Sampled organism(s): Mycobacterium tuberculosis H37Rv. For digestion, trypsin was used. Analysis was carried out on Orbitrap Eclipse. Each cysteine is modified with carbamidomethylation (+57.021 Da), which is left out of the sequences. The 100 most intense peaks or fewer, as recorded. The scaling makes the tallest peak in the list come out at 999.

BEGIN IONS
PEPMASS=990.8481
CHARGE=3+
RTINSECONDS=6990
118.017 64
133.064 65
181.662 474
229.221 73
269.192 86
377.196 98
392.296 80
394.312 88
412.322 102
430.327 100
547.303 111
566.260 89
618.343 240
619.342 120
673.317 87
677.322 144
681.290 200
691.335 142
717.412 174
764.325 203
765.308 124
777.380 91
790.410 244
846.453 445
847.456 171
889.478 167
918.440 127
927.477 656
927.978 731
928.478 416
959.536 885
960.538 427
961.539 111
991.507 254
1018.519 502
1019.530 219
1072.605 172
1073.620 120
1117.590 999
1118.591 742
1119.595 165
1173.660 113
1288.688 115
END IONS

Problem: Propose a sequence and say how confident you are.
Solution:
1. DVLPDHLVEVPPANADDTIIEVAAVMAR - firm, 99%

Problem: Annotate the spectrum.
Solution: 1117.590 [b_10], 959.536 [y_9], 1118.591 [b_10 13C], 927.978 [y_18²⁺ 13C], 927.477 [y_18²⁺], 1018.519 [b_9], 846.453 [y_8], 960.538 [y_9 13C], 928.478 [y_18²⁺ 13C2], 790.410 [b_7], 618.343 [y_6], 1019.530 [b_9 13C], 717.412 [y_7], 1072.605 [y_10], 847.456 [y_8 13C], 889.478 [b_8], 1119.595 [b_10 13C2], 677.322 [b_6], 619.342 [y_6 13C], 1288.688 [y_12], 1173.660 [y_11], 961.539 [y_9 13C2], 547.303 [y_5], 377.196 [y_3], 566.260 [int(PPANAD)]

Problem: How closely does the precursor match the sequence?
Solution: The m/z should be 990.8462 in theory, so the error is +1.9 ppm.